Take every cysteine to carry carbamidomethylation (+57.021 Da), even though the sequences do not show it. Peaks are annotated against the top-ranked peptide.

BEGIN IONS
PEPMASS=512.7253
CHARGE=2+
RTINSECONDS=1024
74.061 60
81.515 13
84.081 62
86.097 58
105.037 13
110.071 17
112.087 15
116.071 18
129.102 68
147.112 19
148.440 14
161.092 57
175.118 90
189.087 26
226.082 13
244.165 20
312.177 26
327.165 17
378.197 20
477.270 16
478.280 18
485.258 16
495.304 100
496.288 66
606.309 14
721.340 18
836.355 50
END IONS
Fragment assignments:
147.112 → y(1) +K
378.197 → y(4) +GSS
477.270 → y(5) +V
606.309 → y(6) +E
721.340 → y(7) +D
836.355 → y(8) +D
189.087 → b(2) +TS
129.102 → y(1)-H2O
74.061 → a(1)
161.092 → a(2)
84.081 → Imm-K-NH3
ID: TSDDEVGSSK, probability 0.99
Mods: none | Molecular formula: C39H65N11O21 | Monoisotopic mass: 1023.4356 Da | Error: +0.4 ppm | Share of listed intensity explained: 44% | Cleavages seen: 6 of 9 | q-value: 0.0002 | Precursor neutral mass: 1023.436 Da

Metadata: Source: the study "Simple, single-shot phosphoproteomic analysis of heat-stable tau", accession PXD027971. Organisms in this study: Macaca mulatta and Rattus norvegicus. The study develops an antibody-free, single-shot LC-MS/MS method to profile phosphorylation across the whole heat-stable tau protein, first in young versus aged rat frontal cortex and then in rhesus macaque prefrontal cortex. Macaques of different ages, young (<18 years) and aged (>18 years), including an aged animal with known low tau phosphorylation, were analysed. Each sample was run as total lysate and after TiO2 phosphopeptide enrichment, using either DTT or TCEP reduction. Experimental condition: material: dorsolateral prefrontal cortex; time: 25.3 years of age; age group: aged; extract: heat-stable fraction, total lysate (unenriched). Protease for the digest: trypsin. MS instrument: Q Exactive.